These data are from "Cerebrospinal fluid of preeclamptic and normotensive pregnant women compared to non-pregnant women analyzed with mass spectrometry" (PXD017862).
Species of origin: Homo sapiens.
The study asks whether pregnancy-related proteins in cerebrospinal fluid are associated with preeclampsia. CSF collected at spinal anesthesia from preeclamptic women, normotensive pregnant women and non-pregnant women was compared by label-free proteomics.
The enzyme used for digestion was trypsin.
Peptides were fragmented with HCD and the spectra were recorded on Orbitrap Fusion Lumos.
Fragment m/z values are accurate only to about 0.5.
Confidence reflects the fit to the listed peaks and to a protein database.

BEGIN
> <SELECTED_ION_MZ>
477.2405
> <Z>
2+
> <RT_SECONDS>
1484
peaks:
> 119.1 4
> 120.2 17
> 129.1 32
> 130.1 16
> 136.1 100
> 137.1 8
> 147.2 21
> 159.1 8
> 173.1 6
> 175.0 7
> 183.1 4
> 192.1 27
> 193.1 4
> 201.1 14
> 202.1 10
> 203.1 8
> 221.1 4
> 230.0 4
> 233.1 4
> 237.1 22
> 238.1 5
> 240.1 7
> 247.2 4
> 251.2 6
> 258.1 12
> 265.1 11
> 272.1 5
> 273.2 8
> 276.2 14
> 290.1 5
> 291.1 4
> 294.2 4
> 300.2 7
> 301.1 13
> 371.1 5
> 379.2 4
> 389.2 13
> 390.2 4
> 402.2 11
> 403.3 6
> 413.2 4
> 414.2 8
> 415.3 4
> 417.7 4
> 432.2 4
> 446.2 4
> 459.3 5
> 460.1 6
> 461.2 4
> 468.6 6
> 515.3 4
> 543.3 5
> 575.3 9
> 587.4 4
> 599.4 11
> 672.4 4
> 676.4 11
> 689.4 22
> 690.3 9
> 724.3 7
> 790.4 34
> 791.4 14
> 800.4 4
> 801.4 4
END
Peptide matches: {"YTNWIQ(+0.98)K": "very high, 99%"}
Elemental formula: C45H64N10O13 | Theoretical neutral mass: 952.4654 Da | Intensity explained: 36% | Bonds covered: 6 of 6 | Taxon: Homo sapiens | Neutral mass: 952.466 Da
Fragment assignments: y1-H2O 129.1 | y1 147.2 | W immonium 159.1 | a2 237.1 | b2-H2O 247.2 | y2-H2O 258.1 | b2 265.1 | y2 276.2 | b3 379.2 | y3 389.2 | y3 iso1 390.2 | y4 575.3 | y5-NH3 672.4 | y5 689.4 | y5 iso1 690.3 | y6 790.4 | y6 iso1 791.4